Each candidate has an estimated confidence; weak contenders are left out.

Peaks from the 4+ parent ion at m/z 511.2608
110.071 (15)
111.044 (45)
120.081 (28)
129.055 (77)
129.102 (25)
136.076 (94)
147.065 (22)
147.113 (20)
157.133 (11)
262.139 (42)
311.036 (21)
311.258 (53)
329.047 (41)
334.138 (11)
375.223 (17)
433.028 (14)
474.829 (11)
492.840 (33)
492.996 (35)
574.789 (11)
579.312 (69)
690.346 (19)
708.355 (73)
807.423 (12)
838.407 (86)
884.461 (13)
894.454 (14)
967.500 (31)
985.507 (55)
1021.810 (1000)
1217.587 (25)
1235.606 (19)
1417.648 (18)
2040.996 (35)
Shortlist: {"IKHYAGDVTYSVEGFIDK": "confident"}
Formula: C94H140N22O29
Error: -0.8 ppm
Share of listed intensity explained: 28%
Bond coverage: 9 of 17
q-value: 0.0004
Protein match: Unconventional myosin-Ig (MYO1G, B0I1T2)
Protein positions: 517-534
Organism: Homo sapiens
Assigned peaks: 110.071 imm H, 120.081 imm F, 129.102 y1-H2O+, 136.076 imm Y, 147.113 y1+, 262.139 y2+, 334.138 int(EGF), 375.223 y3+, 574.789 b10++, 579.312 y5+, 690.346 y6-H2O+, 708.355 y6+, 807.423 y7+, 884.461 b8+, 894.454 y8+, 967.500 b9-H2O+, 985.507 b9+, 1217.587 b11-H2O+, 1235.606 b11+

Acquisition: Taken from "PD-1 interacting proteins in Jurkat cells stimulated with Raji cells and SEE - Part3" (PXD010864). Origin (species): Homo sapiens. Sample conditions: strain: Jurkat T cells with Raji B cells; material: cell lysate; extract: Strep-Tactin affinity purification of PD-1 complexes. The protease used was trypsin. The peptides were measured on Orbitrap Fusion Lumos. Charge deconvolution was applied to those fragments whose charge was readable.